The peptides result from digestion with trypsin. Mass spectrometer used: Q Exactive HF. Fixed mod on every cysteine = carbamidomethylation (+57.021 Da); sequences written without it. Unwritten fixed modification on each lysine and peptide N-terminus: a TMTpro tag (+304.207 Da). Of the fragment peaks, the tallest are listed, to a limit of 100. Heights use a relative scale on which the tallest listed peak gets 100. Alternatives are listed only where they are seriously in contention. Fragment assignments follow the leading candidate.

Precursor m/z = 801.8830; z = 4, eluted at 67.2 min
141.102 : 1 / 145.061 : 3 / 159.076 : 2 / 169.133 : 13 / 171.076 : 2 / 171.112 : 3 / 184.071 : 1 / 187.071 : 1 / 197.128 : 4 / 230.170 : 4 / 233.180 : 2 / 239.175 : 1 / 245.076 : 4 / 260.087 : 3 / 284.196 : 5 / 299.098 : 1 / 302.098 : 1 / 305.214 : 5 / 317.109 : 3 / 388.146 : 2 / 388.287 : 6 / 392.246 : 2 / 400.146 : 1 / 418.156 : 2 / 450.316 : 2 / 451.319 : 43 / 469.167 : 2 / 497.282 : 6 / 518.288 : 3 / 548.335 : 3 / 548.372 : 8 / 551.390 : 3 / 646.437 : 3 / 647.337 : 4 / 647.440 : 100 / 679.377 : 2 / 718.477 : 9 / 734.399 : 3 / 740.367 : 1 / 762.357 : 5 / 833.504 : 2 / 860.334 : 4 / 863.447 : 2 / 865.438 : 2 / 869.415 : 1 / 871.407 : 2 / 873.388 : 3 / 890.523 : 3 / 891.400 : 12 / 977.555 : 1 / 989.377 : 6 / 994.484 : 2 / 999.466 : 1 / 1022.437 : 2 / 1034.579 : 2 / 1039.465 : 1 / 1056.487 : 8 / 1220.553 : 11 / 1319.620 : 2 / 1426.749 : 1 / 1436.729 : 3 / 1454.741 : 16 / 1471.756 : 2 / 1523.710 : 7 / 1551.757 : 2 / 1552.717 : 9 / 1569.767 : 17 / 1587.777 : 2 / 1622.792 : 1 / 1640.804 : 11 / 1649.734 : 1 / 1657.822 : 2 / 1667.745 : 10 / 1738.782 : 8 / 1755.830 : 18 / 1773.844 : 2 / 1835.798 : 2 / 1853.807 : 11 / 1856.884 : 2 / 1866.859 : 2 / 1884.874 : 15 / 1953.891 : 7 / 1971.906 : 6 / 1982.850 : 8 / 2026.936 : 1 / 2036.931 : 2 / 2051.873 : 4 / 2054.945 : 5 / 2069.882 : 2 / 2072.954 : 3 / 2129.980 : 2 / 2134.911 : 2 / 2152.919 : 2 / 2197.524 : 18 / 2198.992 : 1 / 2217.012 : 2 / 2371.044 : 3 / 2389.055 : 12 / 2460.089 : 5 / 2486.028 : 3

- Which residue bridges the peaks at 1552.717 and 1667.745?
  The interval measures 115.028 and matches aspartate (D), residue mass 115.027.

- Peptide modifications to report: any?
  Yes, report phosphorylation on S3.

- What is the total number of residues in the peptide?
  Residues: 22.

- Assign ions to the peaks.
  y1 (451.319); y3 (647.440); y4 (718.477); y5 (833.504); y6 (890.523); y7 (977.555); y8 (1034.579); b1 (392.246); b5 (860.334); b6 (989.377); b8 (1552.717); b9 (1667.745); b10 (1738.782); b11 (1853.807); b12 (1982.850); b13 (2069.882); b3-H3PO4 (518.288); b4-H3PO4 (647.337); b5-H3PO4 (762.357); b6-H3PO4 (891.400); b7-H3PO4 (1022.437); b8-H3PO4 (1454.741); b9-H3PO4 (1569.767); b9-H2O (1649.734); b10-H3PO4 (1640.804); b11-H3PO4 (1755.830); b11-H2O (1835.798); b12-H3PO4 (1884.874); b13-H3PO4 (1971.906); b13-H2O (2051.873); b14-H3PO4 (2072.954); b14-H2O (2152.919); b15-H3PO4 (2129.980); b16-H3PO4 (2217.012); b18-H3PO4 (2389.055); b19-H3PO4 (2460.089); int. GS (145.061); int. TG (159.076); int. PV-CO (169.133); int. DA (187.071); int. PV (197.128); int. ED (245.076); int. SGD (260.087); int. DAD (302.098); int. GSGD (317.109); int. KD (548.335); int. MKD (679.377); int. KDAD (734.399); whole tag (305.214)

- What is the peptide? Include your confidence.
  1. SGS[+79.9663]EDEMKDADESTGSGDAPVK (0.95)

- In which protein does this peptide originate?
  Calmegin (Clgn, D3ZFS2), residues 581 to 602.